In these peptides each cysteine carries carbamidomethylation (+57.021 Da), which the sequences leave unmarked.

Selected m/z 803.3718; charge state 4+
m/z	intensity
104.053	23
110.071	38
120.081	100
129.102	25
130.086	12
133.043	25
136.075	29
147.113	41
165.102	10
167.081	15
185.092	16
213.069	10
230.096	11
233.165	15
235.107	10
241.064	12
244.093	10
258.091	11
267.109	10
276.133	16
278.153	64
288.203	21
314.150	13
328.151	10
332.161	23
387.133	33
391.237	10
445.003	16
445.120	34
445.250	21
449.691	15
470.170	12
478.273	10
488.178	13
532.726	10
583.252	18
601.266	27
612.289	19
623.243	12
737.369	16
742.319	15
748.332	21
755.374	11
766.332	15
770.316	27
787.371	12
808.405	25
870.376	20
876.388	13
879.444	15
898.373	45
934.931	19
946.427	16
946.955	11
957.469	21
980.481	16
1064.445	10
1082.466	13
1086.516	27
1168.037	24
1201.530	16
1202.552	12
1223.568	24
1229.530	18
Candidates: not identified

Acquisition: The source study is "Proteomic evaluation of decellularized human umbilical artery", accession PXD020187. The analysed material came from Homo sapiens. Experimental condition: material: umbilical artery; treatment: native (not decellularized). The sample was digested using trypsin. The fragmentation method was HCD, and the measurements were made on LTQ.